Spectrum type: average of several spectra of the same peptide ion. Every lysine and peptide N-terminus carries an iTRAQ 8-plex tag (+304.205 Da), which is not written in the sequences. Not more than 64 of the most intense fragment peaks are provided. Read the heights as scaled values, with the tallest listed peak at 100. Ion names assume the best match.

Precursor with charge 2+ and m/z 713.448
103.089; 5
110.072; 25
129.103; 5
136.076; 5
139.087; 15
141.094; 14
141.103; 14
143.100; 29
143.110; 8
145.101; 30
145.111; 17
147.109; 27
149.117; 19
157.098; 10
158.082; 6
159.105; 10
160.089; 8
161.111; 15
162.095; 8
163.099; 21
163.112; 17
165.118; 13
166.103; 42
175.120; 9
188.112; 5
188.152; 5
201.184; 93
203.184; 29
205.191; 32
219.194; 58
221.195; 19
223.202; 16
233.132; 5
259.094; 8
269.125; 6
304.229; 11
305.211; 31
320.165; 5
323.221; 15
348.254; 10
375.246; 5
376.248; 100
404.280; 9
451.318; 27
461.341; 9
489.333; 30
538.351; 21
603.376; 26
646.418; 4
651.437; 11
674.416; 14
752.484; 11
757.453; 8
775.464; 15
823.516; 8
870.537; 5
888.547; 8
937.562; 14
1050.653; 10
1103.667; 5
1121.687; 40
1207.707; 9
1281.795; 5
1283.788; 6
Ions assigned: y_1+ at 451.318, y_2+ at 538.351, y_3+ at 651.437, y_4+ at 752.484, y_5+ at 823.516, y_6+ at 937.562, y_7+ at 1050.653, b_1+ at 376.248, b_2+ at 489.333, b_3+ at 603.376, b_4+ at 674.416, b_5+ at 775.464, b_6+ at 888.547, b_5-H2O+ at 757.453, b_6-H2O+ at 870.537, a_1+ at 348.254, a_2+ at 461.341, a_4+ at 646.418, tag ion at 305.211
Peptide candidates:
* AINATLSK: 99%
Formula: C49[13C]14H112N16[15N]2O18; Calculated monoisotopic mass: 1424.8812 Da; Intensity explained: 32%; Bonds covered: 7 of 7; Protein match: Protein YhgF (yhgF, P46837); Location: 90-97; Taxon: Escherichia coli; Residues whose order the peaks leave open: none

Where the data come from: Biological source: Escherichia coli. Precursors were fragmented using HCD.